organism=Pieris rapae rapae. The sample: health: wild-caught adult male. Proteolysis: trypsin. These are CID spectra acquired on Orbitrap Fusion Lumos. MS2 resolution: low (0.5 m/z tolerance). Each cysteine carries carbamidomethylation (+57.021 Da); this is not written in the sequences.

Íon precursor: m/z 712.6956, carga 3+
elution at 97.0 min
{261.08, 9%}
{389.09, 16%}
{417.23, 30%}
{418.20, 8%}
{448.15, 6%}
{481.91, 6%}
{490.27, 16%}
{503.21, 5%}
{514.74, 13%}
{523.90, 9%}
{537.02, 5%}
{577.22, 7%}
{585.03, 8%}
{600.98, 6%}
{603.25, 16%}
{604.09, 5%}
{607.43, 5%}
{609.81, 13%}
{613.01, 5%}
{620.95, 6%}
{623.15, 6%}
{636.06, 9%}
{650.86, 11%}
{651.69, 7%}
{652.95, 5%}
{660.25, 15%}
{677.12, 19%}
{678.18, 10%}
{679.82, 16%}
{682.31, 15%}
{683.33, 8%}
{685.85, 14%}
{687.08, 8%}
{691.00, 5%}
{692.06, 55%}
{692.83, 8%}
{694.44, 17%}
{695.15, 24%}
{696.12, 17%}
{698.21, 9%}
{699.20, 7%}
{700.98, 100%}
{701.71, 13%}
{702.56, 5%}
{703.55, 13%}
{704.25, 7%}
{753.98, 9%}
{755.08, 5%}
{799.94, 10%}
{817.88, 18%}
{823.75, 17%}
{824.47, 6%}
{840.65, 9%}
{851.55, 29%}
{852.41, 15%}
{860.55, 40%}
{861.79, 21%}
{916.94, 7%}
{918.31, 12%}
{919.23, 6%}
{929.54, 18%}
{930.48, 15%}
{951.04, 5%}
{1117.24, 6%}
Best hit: IFGVPAQETFQTVDLWER (confident)
Monoisotopic mass: 2135.0688 Da | Precursor neutral mass: 2135.065 Da | Residues whose order the peaks leave open: I1-F2, G3-V4, P5-F10, V13-D14, E17-R18
Ions assigned: b13-H2O++ 700.98; y14++ 860.55; b4 417.23; y14-H2O++ 851.55; y3 490.27; y4 603.25; b12++ 660.25; y11-H2O++ 703.55; b11++ 609.81; y7 918.31; y8++ 523.90; b2 261.08; b4 13C 418.20; b16++ 916.94; y7 13C 919.23; b11-H2O++ 600.98; y4 13C 604.09; b10-H2O++ 537.02